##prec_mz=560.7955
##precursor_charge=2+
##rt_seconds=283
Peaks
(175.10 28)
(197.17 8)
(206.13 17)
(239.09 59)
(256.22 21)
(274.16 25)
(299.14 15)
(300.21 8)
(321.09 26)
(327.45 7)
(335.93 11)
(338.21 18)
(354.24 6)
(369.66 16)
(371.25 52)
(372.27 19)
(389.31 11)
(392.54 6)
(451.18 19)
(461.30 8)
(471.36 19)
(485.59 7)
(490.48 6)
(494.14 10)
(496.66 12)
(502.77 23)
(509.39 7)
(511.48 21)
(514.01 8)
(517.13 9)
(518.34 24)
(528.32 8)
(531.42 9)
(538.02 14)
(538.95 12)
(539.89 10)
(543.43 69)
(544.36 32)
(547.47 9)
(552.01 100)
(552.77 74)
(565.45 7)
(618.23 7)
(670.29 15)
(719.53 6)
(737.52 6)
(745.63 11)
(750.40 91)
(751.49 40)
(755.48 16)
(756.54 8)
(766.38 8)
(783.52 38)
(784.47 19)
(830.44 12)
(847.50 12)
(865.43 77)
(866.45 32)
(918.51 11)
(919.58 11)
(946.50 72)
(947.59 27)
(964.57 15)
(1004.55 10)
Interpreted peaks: 175.10 [y1], 239.09 [b2-NH3], 256.22 [b2], 338.21 [y2], 354.24 [b3-NH3], 371.25 [b3], 451.18 [y3], 511.48 [y8 2+], 528.32 [a5], 552.01 [parent-H2O 2+], 565.45 [y4], 670.29 [b6], 750.40 [y6], 751.49 [y6 13C], 755.48 [a7], 766.38 [b7-NH3], 783.52 [b7], 784.47 [b7 13C], 865.43 [y7], 866.45 [y7 13C], 918.51 [a8], 946.50 [b8], 947.59 [b8 13C], 1004.55 [y8-NH3]
Top hit: VRDGQNLYR, probability 0.99
Modifications: none; Chemical formula: C47H77N17O15; Calculated mass: 1119.5785 Da; Error: -1.8 ppm; Share of listed intensity explained: 56%; Bond coverage: 7 of 8; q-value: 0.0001; From protein: Uncharacterized protein (Tb10.26.1000, Q389N4); Taxon: Trypanosoma brucei; Measured neutral mass: 1119.576 Da; Order taken from the database: G4-Q5

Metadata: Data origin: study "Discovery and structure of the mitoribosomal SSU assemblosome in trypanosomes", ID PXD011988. The sample originates from Trypanosoma brucei brucei TREU927. Experimental condition: strain: TREU927; material: affinity-purified mitoribosomal small subunit assembly intermediate. Proteolytic enzyme: trypsin. The instrument in this experiment was LTQ Orbitrap Elite. Fragment masses are of low resolution, good to about 0.5 m/z.